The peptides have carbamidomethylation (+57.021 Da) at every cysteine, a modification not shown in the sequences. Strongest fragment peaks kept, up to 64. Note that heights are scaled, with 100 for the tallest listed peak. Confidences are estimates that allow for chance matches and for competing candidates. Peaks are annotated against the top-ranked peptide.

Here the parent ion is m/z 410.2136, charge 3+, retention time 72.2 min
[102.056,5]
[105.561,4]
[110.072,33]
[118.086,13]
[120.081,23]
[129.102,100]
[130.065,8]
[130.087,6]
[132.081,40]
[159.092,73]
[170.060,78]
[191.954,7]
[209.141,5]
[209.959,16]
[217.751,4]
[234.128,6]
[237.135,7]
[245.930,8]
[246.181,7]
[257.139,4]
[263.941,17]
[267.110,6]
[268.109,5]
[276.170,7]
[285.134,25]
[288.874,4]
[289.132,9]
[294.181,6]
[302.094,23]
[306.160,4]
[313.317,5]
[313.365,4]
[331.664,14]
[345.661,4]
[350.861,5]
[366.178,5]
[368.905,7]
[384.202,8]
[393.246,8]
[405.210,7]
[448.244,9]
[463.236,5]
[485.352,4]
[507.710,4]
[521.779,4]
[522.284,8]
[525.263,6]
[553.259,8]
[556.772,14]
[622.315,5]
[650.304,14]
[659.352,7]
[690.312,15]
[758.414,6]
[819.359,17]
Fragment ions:
| m/z | ion |
|---|---|
| 118.086 | y1 |
| 246.181 | y2 |
| 393.246 | y3 |
| 522.284 | y4 |
| 659.352 | y5 |
| 758.414 | y6 |
| 448.244 | y7(2+) |
| 521.779 | y8(2+) |
| 306.160 | a2 |
| 366.178 | internal-VHE |
| 384.202 | internal-FHV |
| 405.210 | internal-EFK |
| 102.056 | immonium E |
| 110.072 | immonium H |
| 120.081 | immonium F |
| 159.092 | immonium W |
Putative peptide: WFHVHEFKV
Posterior probability: 0.99
Alternative assignments: nothing close
PTMs: none
Elemental formula: C62H81N15O12
Error: +0.0 ppm
Explained intensity: 30%
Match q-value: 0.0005
Taxon: Arabidopsis thaliana
Neutral mass: 1227.619 Da
Residues the ladder does not order: none

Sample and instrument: The material is from Arabidopsis thaliana. Sample conditions: strain: Columbia-0; genotype: wild type. Peptides were generated by digestion with trypsin. For these measurements the instrument was Q Exactive HF and fragmentation was done by HCD.